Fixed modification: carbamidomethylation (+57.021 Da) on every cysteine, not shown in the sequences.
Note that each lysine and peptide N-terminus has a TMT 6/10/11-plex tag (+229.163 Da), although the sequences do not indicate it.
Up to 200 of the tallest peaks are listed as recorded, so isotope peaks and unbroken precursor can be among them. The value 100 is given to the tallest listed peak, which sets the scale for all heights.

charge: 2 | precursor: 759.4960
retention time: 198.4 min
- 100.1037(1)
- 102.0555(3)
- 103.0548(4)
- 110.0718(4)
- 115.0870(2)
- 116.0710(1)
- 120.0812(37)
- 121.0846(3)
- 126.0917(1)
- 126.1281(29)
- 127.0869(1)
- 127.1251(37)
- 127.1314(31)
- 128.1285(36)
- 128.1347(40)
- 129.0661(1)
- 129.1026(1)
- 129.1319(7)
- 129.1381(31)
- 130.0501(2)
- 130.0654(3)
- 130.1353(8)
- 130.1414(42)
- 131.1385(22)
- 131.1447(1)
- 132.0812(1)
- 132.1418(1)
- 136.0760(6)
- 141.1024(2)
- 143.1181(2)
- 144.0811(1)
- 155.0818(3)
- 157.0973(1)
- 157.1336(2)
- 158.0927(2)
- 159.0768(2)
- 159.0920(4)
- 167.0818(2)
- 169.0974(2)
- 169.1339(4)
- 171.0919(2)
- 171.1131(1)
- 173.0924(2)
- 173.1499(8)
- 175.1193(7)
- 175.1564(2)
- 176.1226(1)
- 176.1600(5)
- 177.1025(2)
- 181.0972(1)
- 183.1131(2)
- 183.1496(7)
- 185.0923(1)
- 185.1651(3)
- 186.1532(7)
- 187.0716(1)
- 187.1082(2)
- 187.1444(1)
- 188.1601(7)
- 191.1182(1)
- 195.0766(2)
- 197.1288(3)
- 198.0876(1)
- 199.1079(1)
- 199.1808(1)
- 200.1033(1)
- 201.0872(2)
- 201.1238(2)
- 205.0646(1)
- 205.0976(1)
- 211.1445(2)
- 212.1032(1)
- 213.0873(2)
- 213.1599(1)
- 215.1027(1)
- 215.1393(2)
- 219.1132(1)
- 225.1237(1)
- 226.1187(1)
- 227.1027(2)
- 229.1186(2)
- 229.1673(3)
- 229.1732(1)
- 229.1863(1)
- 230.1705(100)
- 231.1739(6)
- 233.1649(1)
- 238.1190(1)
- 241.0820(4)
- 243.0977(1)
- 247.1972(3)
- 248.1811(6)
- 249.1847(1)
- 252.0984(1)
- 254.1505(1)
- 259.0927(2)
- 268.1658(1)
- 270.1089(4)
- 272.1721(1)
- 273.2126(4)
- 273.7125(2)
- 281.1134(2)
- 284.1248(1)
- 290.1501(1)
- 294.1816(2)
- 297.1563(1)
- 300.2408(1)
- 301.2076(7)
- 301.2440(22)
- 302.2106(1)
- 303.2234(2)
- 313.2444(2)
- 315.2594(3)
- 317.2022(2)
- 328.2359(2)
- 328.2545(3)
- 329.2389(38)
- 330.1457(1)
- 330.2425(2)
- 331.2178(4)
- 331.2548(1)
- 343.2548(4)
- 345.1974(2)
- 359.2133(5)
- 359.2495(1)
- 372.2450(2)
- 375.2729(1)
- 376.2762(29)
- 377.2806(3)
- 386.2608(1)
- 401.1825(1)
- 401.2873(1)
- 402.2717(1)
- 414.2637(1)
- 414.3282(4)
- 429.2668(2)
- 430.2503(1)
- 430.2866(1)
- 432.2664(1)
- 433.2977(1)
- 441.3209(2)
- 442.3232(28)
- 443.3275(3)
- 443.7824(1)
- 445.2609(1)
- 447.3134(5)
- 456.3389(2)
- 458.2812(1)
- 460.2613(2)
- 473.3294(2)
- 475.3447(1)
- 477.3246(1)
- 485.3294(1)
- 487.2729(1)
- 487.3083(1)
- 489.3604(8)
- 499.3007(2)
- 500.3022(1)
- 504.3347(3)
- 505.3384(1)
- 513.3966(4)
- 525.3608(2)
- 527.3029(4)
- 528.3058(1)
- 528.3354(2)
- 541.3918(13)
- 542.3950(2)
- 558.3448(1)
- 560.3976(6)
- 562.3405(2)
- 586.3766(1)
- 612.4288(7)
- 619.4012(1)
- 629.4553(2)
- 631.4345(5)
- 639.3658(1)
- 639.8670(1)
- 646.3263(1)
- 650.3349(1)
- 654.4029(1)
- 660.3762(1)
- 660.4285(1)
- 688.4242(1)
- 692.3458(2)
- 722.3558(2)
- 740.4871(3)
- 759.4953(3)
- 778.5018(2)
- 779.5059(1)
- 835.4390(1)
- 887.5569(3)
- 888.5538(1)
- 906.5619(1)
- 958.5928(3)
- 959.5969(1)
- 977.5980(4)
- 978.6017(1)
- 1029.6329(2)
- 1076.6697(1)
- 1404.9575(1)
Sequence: VLVAQFAALK (near certain, 99%)
Mass error: +1.8 ppm
Bond coverage: 9 of 9
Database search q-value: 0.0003
Protein: fructose-bisphosphate aldolase (EHUX00137_LOCUS43421, A0A6T0BKL7)
Observed mass: 1516.977 Da
Residues whose order the peaks leave open: none
Peak identities: immonium F 120.0812; immonium F iso1 121.0846; reporter 126.1281; reporter 127.1251; reporter 127.1314; reporter 128.1285; reporter 128.1347; reporter 129.1319; reporter 129.1381; reporter 130.1353; reporter 130.1414; reporter 131.1385; reporter 131.1447; reporter iso1 132.1418; tag ion 230.1705; tag ion iso1 231.1739; int FAA 290.1501; a_1 301.2440; b_1 329.2389; b_1 iso1 330.2425; y_1-NH3 359.2495; y_1 376.2762; y_1 iso1 377.2806; a_2 414.3282; b_2 442.3232; b_2 iso1 443.3275; y_2 489.3604; a_3 513.3966; b_3 541.3918; b_3 iso1 542.3950; y_3 560.3976; b_4 612.4288; y_4 631.4345; b_5 740.4871; precursor^2 759.4953; y_5 778.5018; y_5 iso1 779.5059; b_6 887.5569; b_6 iso1 888.5538; y_6 906.5619; b_7 958.5928; b_7 iso1 959.5969; y_7 977.5980; y_7 iso1 978.6017; b_8 1029.6329; y_8 1076.6697

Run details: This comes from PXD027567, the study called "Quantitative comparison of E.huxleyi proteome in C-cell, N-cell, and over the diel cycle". The sample was prepared from Emiliania huxleyi. The protein sample was treated with trypsin for digestion. Acquisition: HCD on Q Exactive HF.